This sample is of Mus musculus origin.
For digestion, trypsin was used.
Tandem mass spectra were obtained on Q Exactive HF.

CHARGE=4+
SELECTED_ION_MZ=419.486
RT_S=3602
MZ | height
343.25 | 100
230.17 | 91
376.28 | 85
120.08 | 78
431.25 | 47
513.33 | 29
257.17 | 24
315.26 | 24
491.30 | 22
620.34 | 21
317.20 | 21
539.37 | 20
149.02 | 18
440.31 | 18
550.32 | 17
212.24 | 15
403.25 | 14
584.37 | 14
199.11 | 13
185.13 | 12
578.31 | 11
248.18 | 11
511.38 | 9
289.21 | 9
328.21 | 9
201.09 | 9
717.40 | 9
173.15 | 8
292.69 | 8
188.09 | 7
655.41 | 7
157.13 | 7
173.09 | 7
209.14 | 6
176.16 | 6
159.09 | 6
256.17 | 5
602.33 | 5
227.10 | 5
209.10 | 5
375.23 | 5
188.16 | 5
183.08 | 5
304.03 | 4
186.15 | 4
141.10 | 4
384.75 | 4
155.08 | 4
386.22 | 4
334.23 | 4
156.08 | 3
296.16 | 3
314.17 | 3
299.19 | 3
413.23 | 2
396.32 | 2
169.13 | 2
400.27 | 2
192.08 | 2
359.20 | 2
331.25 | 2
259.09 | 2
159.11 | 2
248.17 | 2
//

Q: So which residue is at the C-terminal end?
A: Lysine, K.

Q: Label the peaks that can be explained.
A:
y1	376.28
y2	513.33
y2^2	257.17
y3	584.37
y3^2	292.69
y4	655.41
y4^2	328.21
y5^2	384.75
b1	317.20
b2	431.25
b3	578.31
b2-H2O	413.23
a1	289.21
a2	403.25
a3	550.32
internal-AL-CO	157.13
internal-EA-CO	173.09
internal-EA-H2O	183.08
internal-AL	185.13
internal-EA	201.09
internal-AH	209.10
internal-ALA	256.17
internal-EE	259.09
internal-EAL-H2O	296.16
internal-EAL	314.17
F immonium	120.08
intact tag	230.17

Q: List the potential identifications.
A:
- (+229.16)-SNFEEALAAHK(+229.16) [near certain]

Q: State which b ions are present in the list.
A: b1, b2 and b3.